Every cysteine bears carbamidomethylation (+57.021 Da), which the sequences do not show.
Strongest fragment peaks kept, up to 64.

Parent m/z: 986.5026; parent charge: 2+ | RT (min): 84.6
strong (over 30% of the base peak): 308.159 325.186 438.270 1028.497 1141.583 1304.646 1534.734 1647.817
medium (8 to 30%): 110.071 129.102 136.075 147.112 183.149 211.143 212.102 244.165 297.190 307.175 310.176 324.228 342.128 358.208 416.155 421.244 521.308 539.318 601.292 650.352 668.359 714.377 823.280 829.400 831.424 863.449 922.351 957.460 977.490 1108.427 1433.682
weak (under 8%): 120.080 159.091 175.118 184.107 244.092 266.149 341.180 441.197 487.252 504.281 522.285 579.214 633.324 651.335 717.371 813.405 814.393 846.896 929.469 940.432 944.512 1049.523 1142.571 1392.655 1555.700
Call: NPILTEYIAQDLNENPK, probability 99%
PTMs: none
Elemental formula: C87H138N22O30
Precursor error: -2.2 ppm
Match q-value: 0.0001
From protein: Methyltransferase type 11 domain-containing protein (AXG93_1502s1280, A0A176WD37)
Protein positions: 171-187
Taxon: Marchantia polymorpha
Measured neutral mass: 1970.991 Da
Order not shown by the fragments: N1-P2
Interpreted peaks: y1-H2O at 129.10, Imm-Y at 136.08, y1 at 147.11, internal PI-CO at 183.15, a2 at 184.11, internal PI at 211.14, b2 at 212.10, internal QD at 244.09, y2 at 244.17, a3 at 297.19, b3-H2O at 307.18, b3-NH3 at 308.16, internal PIL at 324.23, b3 at 325.19, y3-NH3 at 341.18, y3 at 358.21, b4-NH3 at 421.24, b4 at 438.27, y4 at 487.25, b5-H2O at 521.31, b5 at 539.32, y5 at 601.29, b6-H2O at 650.35, b6-NH3 at 651.34, b6 at 668.36, y6 at 714.38, b7-H2O at 813.41, b7-NH3 at 814.39, y7 at 829.40, b7 at 831.42, y8-NH3 at 940.43, b8 at 944.51, y8 at 957.46, precursor-H2O++ at 977.49, y9 at 1028.50, y10 at 1141.58, y11 at 1304.65, y12 at 1433.68, y13 at 1534.73, y14 at 1647.82
Likely co-fragmented peptide: DYHYEDVWPEDVIYK (2+, m/z 985.95): y2 at 310.18, b3 at 416.16, b4 at 579.21, y7 at 863.45, b7 at 922.35, y8 at 1049.52, b8 at 1108.43, y11 at 1392.66

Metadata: The sample was sourced from Marchantia polymorpha. Conditions of this sample: run type: fraction series; material: thallus with rhizoids; pooled conditions: Tak-1, Tak-2, Mpfer-1, Mpmri-1; extract: strong cation exchange fractionation; fraction: SCX fraction 7. Proteins were digested with trypsin. Acquisition details: instrument Q Exactive Plus, fragmentation HCD.